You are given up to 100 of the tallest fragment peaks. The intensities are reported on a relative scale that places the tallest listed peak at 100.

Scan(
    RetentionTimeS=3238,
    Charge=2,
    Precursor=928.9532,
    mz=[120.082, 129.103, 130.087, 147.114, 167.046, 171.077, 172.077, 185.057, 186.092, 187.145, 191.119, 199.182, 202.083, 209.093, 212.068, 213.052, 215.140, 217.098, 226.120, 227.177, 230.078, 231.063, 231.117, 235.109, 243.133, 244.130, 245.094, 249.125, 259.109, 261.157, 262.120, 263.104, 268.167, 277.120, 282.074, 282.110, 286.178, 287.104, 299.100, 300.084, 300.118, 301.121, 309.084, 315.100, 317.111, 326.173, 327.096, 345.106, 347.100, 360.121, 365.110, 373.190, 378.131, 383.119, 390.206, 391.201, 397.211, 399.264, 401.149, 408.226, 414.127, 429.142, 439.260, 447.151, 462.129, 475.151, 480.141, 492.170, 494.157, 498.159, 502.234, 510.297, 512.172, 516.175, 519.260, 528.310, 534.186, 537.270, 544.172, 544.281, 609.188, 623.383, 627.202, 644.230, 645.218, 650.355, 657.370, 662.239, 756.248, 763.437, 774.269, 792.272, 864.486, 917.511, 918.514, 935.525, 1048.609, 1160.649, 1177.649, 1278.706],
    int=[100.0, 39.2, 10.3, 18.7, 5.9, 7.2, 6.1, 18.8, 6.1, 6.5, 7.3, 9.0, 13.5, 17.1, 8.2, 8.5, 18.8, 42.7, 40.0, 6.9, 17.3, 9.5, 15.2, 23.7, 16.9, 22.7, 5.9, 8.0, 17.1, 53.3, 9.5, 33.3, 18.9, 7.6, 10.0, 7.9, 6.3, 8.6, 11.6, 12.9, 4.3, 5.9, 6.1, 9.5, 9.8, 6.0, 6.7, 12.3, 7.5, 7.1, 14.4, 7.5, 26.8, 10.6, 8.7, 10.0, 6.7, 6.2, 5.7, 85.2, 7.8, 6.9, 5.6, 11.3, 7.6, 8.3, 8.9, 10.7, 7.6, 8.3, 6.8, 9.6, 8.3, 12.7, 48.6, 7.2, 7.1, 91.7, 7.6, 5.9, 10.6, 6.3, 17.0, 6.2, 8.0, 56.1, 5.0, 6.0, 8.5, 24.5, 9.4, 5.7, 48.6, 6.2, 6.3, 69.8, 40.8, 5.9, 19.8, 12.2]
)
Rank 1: FDDNSTELATLIEFNK, 0.99
Modifications: none | Chemical formula: C82H125N19O30 | Precursor mass error: +4.2 ppm | Bonds covered: 14 of 15 | Protein: Phospholipase B1, membrane-associated (PLB1, Q6P1J6) | Location: 587-602 | Observed mass: 1855.892 Da
Identified fragments:
ion	m/z
y(1)	147.114
y(2)	261.157
y(3)	408.226
y(4)	537.270
y(5)	650.355
y(6)	763.437
y(7)	864.486
y(8)	935.525
y(9)	1048.609
y(10)	1177.649
y(11)	1278.706
b(2)	263.104
b(3)	378.131
b(4)	492.170
y(1)-H2O	129.103
y(1)-NH3	130.087
y(2)-NH3	244.130
y(3)-NH3	391.201
y(4)-H2O	519.260
y(8)-H2O	917.511
b(2)-H2O	245.094
b(3)-H2O	360.121
b(4)-NH3	475.151
b(6)-H2O	662.239
b(7)-NH3	792.272
a(2)	235.109
int(TL-CO)	187.145
int(LI-CO)	199.182
int(NS)	202.083
int(TL)	215.140
int(LI)	227.177
int(DN)	230.078
int(DD)	231.063
int(EL)	243.133
int(EF-CO)	249.125
int(EF-H2O)	259.109
int(FN)	262.120
int(LAT-H2O)	268.167
int(EF)	277.120
int(LAT)	286.178
int(DNS-H2O)	299.100
int(DNS)	317.111
int(DDN)	345.106
int(IEF)	390.206
int(LATL)	399.264
immonium F	120.082
y(8)-H2O isotope	918.514

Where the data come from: Derived from Homo sapiens. Proteolysis was carried out with trypsin. Fragmentation by HCD.